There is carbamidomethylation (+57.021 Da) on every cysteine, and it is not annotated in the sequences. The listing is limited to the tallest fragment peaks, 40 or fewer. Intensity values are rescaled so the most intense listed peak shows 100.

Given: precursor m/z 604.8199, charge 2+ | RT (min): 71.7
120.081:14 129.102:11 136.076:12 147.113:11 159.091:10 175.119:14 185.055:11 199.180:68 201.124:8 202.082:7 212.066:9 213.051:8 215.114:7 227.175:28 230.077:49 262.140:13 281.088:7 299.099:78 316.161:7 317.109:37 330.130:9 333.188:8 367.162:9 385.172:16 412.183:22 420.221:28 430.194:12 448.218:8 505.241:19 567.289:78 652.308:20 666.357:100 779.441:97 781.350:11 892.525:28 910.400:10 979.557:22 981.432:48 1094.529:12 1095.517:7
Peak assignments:
imm. F: 120.081
y1: 175.119
internal LL-CO: 199.180
internal SL: 201.124
a2: 202.082
b2-H2O: 212.066
b2-NH3: 213.051
y2-NH3: 215.114
internal LL: 227.175
b2: 230.077
b3-H2O: 299.099
y3-NH3: 316.161
b3: 317.109
y3: 333.188
b4-H2O: 412.183
y4: 420.221
b4: 430.194
y5: 567.289
y6: 666.357
y7: 779.441
y8: 892.525
y9: 979.557
Peptide matches:
1. DNSLLVFSTGR - 99%
Modifications: none; Formula: C52H85N15O18; Theoretical neutral mass: 1207.6197 Da; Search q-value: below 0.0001; Protein match: Sucrose-phosphatase (LOC543710, Q84ZX6); Observed mass: 1207.625 Da; Order not shown by the fragments: D1-N2, T9-G10

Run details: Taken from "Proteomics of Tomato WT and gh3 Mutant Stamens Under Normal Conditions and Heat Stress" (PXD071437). Derived from Solanum lycopersicum. Experimental condition: strain: Micro-Tom; material: stamens from 10 mm floral buds. The peptides come from proteins digested with trypsin. The spectra were recorded on Q Exactive.